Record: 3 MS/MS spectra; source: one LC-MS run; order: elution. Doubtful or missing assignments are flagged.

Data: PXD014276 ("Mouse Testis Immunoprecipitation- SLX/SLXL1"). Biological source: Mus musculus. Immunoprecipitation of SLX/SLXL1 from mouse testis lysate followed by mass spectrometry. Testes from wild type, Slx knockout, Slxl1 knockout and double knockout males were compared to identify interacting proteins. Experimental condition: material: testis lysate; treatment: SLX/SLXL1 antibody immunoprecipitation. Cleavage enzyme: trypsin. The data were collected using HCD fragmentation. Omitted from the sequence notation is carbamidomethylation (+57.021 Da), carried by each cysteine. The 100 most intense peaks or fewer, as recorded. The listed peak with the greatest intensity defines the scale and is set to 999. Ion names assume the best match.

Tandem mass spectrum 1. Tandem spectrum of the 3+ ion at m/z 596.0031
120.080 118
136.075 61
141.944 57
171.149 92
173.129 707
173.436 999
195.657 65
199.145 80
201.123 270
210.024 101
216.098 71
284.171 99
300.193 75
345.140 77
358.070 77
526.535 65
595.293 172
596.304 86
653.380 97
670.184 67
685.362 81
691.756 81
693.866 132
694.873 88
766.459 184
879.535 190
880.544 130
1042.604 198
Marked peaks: 284.171 y2 +HK; 653.380 y5 +QQL; 766.459 y6 +L; 879.535 y7 +L; 1042.604 y8 +Y; 693.866 y11++ +TNE; 201.123 b2 +SL; 300.193 b3 +V; 685.362 y11-NH3++; 173.129 a2; 171.149 int(VV-CO); 199.145 int(VV); 216.098 int(TN); 345.140 int(TNE); 136.075 Y immonium; 880.544 y7 M+1
Peptide matches:
1. SLVVTNEYLLQQLHK at M+1	very high, 99%
Modifications: none
Chemical formula: C81H133N21O24
Intensity explained: 56%
Backbone bonds with an ion: 8 of 14

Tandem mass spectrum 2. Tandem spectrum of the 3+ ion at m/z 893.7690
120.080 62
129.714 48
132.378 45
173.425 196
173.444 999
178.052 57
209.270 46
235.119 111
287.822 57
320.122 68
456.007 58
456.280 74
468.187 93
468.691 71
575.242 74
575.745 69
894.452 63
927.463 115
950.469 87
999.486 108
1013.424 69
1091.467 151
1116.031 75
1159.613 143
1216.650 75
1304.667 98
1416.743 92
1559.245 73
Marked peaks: 1159.613 y10; 1216.650 y11 +G; 1416.743 y13 +LS; 575.242 b10++; 120.080 F immonium; 575.745 b10++ M+1
Peptide matches:
1. DVPHTESDMHLLSGPLSPNESFLR at M+1	low, 60%

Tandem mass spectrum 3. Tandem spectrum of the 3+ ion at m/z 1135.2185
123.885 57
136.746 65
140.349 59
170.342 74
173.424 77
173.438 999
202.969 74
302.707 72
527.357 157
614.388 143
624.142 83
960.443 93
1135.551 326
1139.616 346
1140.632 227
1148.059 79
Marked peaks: 527.357 y5; 614.388 y6 +S; 1139.616 y11
Peptide matches:
1. LMKDEACSLSGANSELDNQSLPDVDVSPGLLK at M+1	low, 55%